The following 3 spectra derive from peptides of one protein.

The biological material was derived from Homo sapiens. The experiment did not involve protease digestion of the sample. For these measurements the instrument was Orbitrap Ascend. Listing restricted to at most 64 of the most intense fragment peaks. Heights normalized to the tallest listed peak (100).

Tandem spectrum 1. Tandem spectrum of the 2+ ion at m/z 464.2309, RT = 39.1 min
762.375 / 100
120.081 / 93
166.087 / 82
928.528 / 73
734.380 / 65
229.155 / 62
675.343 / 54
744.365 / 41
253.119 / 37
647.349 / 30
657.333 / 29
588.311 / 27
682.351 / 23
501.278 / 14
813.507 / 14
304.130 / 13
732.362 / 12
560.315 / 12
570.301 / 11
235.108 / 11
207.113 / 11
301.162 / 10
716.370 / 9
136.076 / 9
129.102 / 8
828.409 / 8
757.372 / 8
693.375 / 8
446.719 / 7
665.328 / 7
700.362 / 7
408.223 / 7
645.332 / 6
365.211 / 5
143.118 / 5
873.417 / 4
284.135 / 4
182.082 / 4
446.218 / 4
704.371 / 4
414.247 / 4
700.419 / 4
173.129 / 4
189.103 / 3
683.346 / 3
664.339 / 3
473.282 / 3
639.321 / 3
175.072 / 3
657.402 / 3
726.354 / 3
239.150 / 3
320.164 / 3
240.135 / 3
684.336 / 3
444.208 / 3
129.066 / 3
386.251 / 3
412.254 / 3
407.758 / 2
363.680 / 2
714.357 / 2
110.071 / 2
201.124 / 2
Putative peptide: GSRISSSSF [0.99]
Peak labels:
imm. F	120.081
y1	166.087
int. IS-CO	173.129
int. SS	175.072
int. IS	201.124
y2-H2O	235.108
y2	253.119
b3-NH3	284.135
b3	301.162
a4	386.251
b4	414.247
a5	473.282
b5	501.278
a6	560.315
b6-H2O	570.301
b6	588.311
a7	647.349
b7-H2O	657.333
b7	675.343
a8	734.380
b8-H2O	744.365
b8	762.375

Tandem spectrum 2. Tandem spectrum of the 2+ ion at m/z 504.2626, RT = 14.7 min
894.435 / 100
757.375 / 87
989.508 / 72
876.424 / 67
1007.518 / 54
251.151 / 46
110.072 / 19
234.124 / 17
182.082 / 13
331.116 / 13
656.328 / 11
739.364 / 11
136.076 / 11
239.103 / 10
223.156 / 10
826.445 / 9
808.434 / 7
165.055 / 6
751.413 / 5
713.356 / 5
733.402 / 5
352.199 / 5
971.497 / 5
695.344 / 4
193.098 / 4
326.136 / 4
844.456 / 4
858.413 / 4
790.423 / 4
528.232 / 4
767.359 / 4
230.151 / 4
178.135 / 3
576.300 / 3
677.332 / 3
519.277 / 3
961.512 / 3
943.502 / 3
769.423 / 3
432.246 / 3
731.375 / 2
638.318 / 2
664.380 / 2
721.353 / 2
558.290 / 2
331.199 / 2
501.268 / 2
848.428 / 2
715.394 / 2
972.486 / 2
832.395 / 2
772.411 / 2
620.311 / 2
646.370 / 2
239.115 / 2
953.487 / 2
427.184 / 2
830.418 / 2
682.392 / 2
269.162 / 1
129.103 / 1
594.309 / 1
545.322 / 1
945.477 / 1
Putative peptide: IHTKTTSGY [0.99]
Peak labels:
imm. H	110.072
imm. Y	136.076
y1	182.082
a2	223.156
int. TK	230.151
y2	239.103
int. HT	239.115
b2	251.151
y3	326.136
int. TKT	331.199
b3	352.199
y4	427.184
int. TKTT	432.246
y5	528.232
y6-H2O	638.318
y6	656.328
b6-H2O	664.380
b6	682.392
y7-H2O	739.364
b7-H2O	751.413
y7	757.375
b7	769.423
b8-H2O	808.434
b8	826.445
y8-H2O	876.424
y8	894.435
p	1007.518

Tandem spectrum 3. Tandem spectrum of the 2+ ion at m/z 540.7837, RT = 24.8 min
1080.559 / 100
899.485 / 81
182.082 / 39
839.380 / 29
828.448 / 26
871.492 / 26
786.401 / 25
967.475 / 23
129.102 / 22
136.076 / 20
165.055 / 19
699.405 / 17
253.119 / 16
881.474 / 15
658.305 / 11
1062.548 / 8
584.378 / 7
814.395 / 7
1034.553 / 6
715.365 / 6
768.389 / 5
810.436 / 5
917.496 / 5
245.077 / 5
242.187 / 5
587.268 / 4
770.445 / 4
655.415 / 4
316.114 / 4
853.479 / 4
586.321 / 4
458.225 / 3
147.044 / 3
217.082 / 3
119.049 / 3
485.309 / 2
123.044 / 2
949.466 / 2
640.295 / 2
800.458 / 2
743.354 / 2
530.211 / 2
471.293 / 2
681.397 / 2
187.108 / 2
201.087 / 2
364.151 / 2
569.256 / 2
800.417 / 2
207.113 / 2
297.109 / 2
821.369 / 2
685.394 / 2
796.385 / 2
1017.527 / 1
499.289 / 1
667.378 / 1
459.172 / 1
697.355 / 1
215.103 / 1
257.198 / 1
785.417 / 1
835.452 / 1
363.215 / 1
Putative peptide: IKKDVDEAY [0.99]
Peak labels:
imm. Y	136.076
y1	182.082
int. DV-CO	187.108
int. EA	201.087
int. DV	215.103
int. DE-CO	217.082
b2	242.187
int. DE	245.077
y2	253.119
int. KK	257.198
int. DEA	316.114
y3-H2O	364.151
int. KDVD	458.225
int. DVDE	459.172
int. KKDV	471.293
b4	485.309
b5	584.378
b6-H2O	681.397
b6	699.405
a7	800.458
b7-H2O	810.436
y7-H2O	821.369
b7	828.448
y7	839.380
a8	871.492
b8-H2O	881.474
b8	899.485
y8-H2O	949.466
y8	967.475
p	1080.559

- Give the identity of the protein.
  Keratin, type II cytoskeletal 8 (KRT8, P05787).

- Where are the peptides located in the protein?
  GSRISSSSF (30-38), IKKDVDEAY (196-204), IHTKTTSGY (411-419).

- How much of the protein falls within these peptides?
  Together they cover 27 out of 483 residues (6%).